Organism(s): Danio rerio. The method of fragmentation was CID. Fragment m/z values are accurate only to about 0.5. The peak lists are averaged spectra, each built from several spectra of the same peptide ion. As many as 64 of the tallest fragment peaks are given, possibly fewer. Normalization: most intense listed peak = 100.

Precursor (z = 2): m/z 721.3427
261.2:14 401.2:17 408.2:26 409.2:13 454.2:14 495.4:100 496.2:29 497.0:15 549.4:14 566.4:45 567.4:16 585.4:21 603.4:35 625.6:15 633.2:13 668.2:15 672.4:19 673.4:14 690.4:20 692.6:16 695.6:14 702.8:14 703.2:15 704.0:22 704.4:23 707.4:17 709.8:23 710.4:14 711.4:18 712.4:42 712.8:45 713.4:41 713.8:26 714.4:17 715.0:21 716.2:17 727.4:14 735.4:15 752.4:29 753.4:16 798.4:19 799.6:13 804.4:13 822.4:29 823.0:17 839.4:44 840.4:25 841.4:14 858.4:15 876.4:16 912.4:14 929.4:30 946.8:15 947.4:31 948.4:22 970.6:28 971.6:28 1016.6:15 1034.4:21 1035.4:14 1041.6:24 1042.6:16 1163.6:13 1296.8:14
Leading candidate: ATEVAMSWASFNK (0.99)
Modifications: none
Molecular formula: C64H96N16O20S
Calculated mass: 1440.6708 Da
Explained intensity: 58%
Stretches of unproven order: A1-V4, N12-K13
Labelled peaks: 495.4 [y4], 566.4 [y5], 712.8 [precursor-H2O 2+], 839.4 [y7], 603.4 [b6], 947.4 [b9], 929.4 [b9-H2O], 822.4 [y7-NH3], 752.4 [y6], 496.2 [y4 isotope], 970.6 [y8], 408.2 [y3], 840.4 [y7 isotope], 1041.6 [y9], 948.4 [b9 isotope], 585.4 [b6-H2O], 1034.4 [b10], 690.4 [b7], 672.4 [b7-H2O], 401.2 [b4], 876.4 [b8], 1042.6 [y9 isotope], 753.4 [y6 isotope], 567.4 [y5 isotope], 1016.6 [b10-H2O], 735.4 [y6-NH3], 858.4 [b8-H2O], 454.2 [b5-H2O], 549.4 [y5-NH3], 261.2 [y2], 1035.4 [b10 isotope], 1163.6 [b11-H2O]